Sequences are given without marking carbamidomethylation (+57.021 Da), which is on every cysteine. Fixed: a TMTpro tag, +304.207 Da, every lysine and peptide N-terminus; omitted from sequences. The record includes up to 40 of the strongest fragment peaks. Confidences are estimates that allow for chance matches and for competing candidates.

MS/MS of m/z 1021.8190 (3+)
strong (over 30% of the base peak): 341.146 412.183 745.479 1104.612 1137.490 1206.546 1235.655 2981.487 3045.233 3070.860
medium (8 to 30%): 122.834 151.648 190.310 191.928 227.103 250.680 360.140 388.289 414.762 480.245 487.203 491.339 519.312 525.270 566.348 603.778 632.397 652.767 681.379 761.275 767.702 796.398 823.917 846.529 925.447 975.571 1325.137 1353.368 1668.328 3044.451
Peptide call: VDIITEEMPENALPS[+79.9663]DEDDKD
Confidence: 0.99
Other candidates: none
Mods: phosphorylation on S15
Error: +5.7 ppm
Bonds covered: 12 of 20
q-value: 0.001
Protein: AP-3 complex subunit delta-1 (Ap3d1, O54774)
Taxon: Mus musculus
Neutral mass: 3062.435 Da
Specificity: one end was not made by the enzyme
Order not shown by the fragments: V1-D2, P9-L13, P14-D16, K20-D21
Assigned peaks:
m/z 341.146: int PEN
m/z 360.140: int TEE
m/z 412.183: int PENA
m/z 519.312: b2
m/z 525.270: int PENAL
m/z 566.348: y2
m/z 603.778: y8-H3PO4++
m/z 632.397: b3
m/z 652.767: y8++
m/z 681.379: y3
m/z 745.479: b4
m/z 796.398: y4
m/z 846.529: b5
m/z 925.447: y5
m/z 975.571: b6
m/z 1104.612: b7
m/z 1206.546: y8-H3PO4
m/z 1235.655: b8

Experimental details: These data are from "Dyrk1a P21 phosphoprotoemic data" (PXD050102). Derived from Mus musculus. Conditions of this sample: material: whole brain; time: postnatal day 21; extract: phosphopeptide immunoaffinity enrichment. The protein sample was treated with trypsin for digestion. MS/MS on Orbitrap Fusion, fragmentation by HCD.